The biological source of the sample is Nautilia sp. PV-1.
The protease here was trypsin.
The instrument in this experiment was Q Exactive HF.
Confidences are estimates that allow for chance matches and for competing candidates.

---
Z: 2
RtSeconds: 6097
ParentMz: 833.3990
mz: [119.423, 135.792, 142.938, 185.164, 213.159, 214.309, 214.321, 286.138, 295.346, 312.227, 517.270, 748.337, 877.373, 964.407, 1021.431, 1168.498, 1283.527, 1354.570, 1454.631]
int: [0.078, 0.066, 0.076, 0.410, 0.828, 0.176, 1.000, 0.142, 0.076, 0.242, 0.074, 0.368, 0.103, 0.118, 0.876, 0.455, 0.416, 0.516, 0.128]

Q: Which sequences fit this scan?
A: LVVADFGSEAC(cam)GDAVR
Confidence: firm, 99%

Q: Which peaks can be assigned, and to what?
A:
m/z 1021.43: y(10)
m/z 213.16: b(2)
m/z 1354.57: y(13)
m/z 1168.50: y(11)
m/z 1283.53: y(12)
m/z 185.16: a(2)
m/z 748.34: y(7)
m/z 312.23: b(3)
m/z 286.14: int VAD
m/z 964.41: y(9)
m/z 877.37: y(8)
m/z 517.27: y(5)

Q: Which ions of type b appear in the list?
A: b2 and b3.

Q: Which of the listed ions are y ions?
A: y5, y7, y8, y9, y10, y11, y12 and y13.

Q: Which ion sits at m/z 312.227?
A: m/z 312.227 corresponds to b(3), i.e. the first 3 residues (LVV), charge 1+.

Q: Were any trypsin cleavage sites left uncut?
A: No missed sites.